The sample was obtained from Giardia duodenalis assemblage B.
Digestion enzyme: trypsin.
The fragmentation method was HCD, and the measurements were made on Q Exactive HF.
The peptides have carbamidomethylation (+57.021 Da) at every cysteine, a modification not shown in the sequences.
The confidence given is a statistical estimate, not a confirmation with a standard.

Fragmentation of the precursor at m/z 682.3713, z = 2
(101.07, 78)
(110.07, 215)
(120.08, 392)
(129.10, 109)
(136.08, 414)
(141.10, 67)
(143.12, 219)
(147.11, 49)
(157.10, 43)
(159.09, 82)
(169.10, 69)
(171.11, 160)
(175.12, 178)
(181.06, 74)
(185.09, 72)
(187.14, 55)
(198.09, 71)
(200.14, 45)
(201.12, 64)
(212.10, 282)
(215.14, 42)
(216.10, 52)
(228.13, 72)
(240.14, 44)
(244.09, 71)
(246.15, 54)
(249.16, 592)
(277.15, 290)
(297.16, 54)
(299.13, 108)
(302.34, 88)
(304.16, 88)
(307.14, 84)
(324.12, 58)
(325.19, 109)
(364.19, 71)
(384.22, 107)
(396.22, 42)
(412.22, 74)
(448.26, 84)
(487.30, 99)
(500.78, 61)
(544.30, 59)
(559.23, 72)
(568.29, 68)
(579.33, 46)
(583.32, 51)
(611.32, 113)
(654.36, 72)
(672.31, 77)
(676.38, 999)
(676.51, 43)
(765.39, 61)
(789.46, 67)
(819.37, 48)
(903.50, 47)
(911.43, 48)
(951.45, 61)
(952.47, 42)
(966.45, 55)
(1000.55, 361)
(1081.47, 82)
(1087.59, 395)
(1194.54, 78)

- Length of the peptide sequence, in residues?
  12 amino acid residues.

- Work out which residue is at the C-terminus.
  R, that is, arginine.

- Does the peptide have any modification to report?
  No, none.

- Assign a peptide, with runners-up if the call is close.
  YISPNIPGLSFR (confidence 99%)

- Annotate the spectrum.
  120.08 is imm(F), 136.08 is imm(Y), 143.12 is int(GL-CO), 157.10 is int(SP-CO), 171.11 is int(GL), 175.12 is y1, 185.09 is int(SP), 200.14 is int(NI-CO), 201.12 is int(IS), 212.10 is int(PN), 228.13 is int(NI), 249.16 is a2, 277.15 is b2, 299.13 is int(SPN), 325.19 is int(PNI), 364.19 is b3, 412.22 is int(ISPN), 500.78 is y9 2+, 544.30 is y10 2+, 579.33 is y5, 676.38 is y6, 789.46 is y7, 903.50 is y8, 1000.55 is y9, 1087.59 is y10

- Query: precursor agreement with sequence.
  The m/z calculates to 682.3721, so the error is -1.1 ppm.

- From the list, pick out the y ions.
  y1, y5, y6, y7, y8, y9 and y10.

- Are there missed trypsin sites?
  Missed sites: 0.